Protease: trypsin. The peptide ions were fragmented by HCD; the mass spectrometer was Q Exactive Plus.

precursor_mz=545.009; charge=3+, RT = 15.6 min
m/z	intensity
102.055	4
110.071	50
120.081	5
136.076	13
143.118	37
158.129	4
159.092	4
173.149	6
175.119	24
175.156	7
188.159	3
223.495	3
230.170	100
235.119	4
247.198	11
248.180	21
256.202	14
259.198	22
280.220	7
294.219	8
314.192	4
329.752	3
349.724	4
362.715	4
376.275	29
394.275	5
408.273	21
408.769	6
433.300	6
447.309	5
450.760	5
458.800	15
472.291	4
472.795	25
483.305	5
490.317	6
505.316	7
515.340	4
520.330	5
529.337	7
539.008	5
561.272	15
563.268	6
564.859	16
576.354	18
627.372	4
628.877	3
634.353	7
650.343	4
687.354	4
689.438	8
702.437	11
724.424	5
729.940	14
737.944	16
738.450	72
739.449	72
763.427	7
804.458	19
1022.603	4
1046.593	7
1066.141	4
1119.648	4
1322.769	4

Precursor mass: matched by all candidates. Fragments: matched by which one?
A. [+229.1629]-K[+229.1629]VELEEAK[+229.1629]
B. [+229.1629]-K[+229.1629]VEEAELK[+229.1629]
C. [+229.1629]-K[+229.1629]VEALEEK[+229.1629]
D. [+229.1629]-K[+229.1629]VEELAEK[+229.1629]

D, sequence [+229.1629]-K[+229.1629]VEELAEK[+229.1629]. How many b and y ions match? 7 for A, 6 for B, 7 for C and 10 for D.

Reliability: secure, 99%
Explained peaks: 102.06 [imm(E)], 230.17 [intact tag], 294.22 [b1^2], 376.28 [y1], 408.27 [b3^2], 472.80 [b4^2], 505.32 [y2], 520.33 [b5-18^2], 529.34 [b5^2], 539.01 [precursor-18^3], 564.86 [b6^2], 576.35 [y3], 689.44 [y4], 1046.59 [y7]